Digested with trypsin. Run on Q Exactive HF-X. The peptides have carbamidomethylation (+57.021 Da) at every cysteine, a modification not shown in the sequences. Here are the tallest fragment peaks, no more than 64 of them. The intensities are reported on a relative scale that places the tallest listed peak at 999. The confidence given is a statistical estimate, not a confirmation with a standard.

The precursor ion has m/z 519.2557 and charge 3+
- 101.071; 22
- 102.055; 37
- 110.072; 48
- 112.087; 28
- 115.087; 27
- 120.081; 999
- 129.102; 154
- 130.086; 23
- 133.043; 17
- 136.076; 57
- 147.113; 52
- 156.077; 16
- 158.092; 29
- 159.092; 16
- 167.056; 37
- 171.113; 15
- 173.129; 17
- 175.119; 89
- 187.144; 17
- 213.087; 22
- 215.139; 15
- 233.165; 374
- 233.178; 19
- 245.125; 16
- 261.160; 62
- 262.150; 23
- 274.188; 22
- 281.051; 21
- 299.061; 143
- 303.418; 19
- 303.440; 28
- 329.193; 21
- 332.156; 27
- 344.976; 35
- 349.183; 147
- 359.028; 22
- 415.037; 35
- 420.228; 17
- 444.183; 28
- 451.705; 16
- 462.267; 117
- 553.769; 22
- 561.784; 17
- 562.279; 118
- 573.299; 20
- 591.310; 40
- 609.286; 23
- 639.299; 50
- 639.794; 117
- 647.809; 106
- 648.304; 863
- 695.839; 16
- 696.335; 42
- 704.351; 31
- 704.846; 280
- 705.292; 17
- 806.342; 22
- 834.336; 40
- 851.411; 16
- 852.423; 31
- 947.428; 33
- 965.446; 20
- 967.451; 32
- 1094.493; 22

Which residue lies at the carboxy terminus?
Arginine (R).

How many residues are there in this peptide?
It contains 13 residues.

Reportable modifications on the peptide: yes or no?
Yes, the peptide has deamidation on Q9.

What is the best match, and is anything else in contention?
FLGDRDFNQ[+0.9840]LSSR, almost certain, 98%

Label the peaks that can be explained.
112.087 [R-NH3 immonium], 120.081 [F immonium], 158.092 [y1-NH3], 171.113 [internal-LG], 175.119 [y1], 233.165 [a2], 245.125 [y2-NH3], 261.160 [b2], 262.150 [y2], 332.156 [y3-NH3], 349.183 [y3], 444.183 [internal-GDRD], 462.267 [y4], 553.769 [y9-NH3++], 562.279 [y9++], 573.299 [y5-H2O], 591.310 [y5], 639.299 [b11-NH3++], 639.794 [y11-NH3++], 647.809 [b11++], 648.304 [y11++], 695.839 [y12-H2O++], 696.335 [y12-NH3++], 704.846 [y12++], 851.411 [b7], 852.423 [y7], 965.446 [b8], 967.451 [y8], 1094.493 [b9]

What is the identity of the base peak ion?
Ion F immonium is the peak at m/z 120.081: the immonium ion of phenylalanine.

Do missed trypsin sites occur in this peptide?
The chain stayed uncut after R5, which makes 1.